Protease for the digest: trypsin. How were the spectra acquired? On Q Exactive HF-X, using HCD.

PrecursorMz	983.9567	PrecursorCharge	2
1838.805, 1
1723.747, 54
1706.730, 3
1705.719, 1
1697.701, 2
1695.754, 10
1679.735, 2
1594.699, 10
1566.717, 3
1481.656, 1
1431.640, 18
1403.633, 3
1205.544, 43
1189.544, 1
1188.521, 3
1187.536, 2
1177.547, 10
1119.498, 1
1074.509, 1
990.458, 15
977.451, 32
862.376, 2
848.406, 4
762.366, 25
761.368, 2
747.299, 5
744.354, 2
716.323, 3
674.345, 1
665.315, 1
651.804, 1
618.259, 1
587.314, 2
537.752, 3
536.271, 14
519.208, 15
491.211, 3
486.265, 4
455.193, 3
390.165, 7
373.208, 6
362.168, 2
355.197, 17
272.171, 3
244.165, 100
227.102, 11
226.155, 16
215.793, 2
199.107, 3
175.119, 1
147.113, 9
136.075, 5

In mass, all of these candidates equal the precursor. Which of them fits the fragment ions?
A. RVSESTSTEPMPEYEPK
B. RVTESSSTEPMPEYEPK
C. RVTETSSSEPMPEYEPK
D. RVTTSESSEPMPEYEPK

Choice C (RVTETSSSEPMPEYEPK).

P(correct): 99%
Matched peaks: 147.113 (y(1)), 244.165 (y(2)), 373.208 (y(3)), 536.271 (y(4)), 665.315 (y(5)), 762.366 (y(6)), 990.458 (y(8)), 1119.498 (y(9)), 1481.656 (y(13)), 486.265 (b(4)), 587.314 (b(5)), 674.345 (b(6)), 848.406 (b(8)), 977.451 (b(9)), 1074.509 (b(10)), 537.752 (b(10)++), 1205.544 (b(11)), 651.804 (b(12)++), 1431.640 (b(13)), 716.323 (b(13)++), 1594.699 (b(14)), 1723.747 (b(15)), 862.376 (b(15)++), 226.155 (y(2)-H2O), 355.197 (y(3)-H2O), 744.354 (b(7)-NH3), 1187.536 (b(11)-H2O), 1188.521 (b(11)-NH3), 1705.719 (b(15)-H2O), 1706.730 (b(15)-NH3), 1177.547 (a(11)), 1566.717 (a(14)), 1695.754 (a(15)), 199.107 (int(EP-CO)), 227.102 (int(EP)), 390.165 (int(PEY)), 455.193 (int(EPMP)), 519.208 (int(PEYE)), 618.259 (int(PMPEY)), 747.299 (int(PMPEYE)), 136.075 (imm(Y))